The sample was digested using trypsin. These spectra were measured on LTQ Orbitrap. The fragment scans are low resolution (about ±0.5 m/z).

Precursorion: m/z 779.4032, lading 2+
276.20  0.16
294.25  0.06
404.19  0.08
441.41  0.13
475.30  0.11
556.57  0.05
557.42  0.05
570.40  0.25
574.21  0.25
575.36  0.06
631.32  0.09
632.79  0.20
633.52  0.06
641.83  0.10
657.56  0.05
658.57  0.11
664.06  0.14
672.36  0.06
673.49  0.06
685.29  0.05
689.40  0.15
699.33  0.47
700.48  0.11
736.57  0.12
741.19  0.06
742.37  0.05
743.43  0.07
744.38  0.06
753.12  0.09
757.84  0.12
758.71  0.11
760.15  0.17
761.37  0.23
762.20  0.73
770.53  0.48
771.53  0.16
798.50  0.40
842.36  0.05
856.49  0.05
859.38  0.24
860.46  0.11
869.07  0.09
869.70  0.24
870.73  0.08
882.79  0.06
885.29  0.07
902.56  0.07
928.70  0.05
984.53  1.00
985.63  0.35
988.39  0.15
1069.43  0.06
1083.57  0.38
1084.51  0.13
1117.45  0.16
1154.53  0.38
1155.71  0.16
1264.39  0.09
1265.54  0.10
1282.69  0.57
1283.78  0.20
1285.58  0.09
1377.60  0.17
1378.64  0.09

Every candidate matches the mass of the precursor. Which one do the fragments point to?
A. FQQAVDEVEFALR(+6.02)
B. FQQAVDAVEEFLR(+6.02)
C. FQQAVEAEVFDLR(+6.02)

Which one? B, FQQAVDAVEEFLR(+6.02). Ion matches (b and y): 14 for A, 22 for B and 13 for C.

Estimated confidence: 0.99
Assigned peaks: b2 or y2-H2O = 276.20, y2 = 294.25, b3 = 404.19, y3 = 441.41, b4 = 475.30, y4 = 570.40, b5 = 574.21, b5 M+1 = 575.36, y11(2+) = 641.83, b6-NH3 = 672.36, b6 = 689.40, y5 = 699.33, y5 M+1 = 700.48, b7-NH3 = 743.43, b7 = 760.15, precursor-H2O(2+) = 770.53, y6 = 798.50, b8-NH3 = 842.36, b8 = 859.38, b8 M+1 = 860.46, y7 = 869.70, y7 M+1 = 870.73, y8 = 984.53, y8 M+1 = 985.63, b9 = 988.39, y9 = 1083.57, y9 M+1 = 1084.51, b10 = 1117.45, y10 = 1154.53, y10 M+1 = 1155.71, b11 = 1264.39, y11-NH3 = 1265.54, y11 = 1282.69, y11 M+1 = 1283.78, b12 = 1377.60, b12 M+1 = 1378.64